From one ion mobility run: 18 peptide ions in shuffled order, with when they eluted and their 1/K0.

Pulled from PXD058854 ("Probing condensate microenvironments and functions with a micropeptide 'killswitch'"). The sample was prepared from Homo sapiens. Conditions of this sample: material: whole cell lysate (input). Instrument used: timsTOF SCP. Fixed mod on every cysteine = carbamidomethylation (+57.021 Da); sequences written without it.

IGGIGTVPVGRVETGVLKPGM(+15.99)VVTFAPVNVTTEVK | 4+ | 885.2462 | 49.4 min | 1.158
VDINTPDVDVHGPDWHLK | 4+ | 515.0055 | 37.6 min | 0.788
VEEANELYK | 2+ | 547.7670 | 18.5 min | 0.866
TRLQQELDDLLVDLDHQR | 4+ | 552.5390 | 54.5 min | 0.835
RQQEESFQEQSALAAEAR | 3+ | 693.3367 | 24.0 min | 0.953
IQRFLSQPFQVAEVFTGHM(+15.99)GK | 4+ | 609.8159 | 47.0 min | 0.924
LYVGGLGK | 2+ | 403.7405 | 24.4 min | 0.756
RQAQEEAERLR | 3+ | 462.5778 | 11.5 min | 0.781
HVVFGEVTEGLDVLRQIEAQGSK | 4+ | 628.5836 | 54.1 min | 0.886
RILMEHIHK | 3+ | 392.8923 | 13.7 min | 0.710
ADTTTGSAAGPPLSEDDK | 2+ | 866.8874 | 18.7 min | 1.064
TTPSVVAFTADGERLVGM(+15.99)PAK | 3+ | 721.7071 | 44.9 min | 1.006
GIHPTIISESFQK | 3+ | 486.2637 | 31.3 min | 0.803
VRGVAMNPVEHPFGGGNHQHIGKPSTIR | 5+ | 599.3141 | 23.6 min | 0.937
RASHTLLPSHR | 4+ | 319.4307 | 11.8 min | 0.688
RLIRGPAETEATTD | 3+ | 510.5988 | 17.2 min | 0.743
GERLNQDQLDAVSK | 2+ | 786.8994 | 19.7 min | 1.029
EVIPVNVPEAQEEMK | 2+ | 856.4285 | 37.5 min | 1.059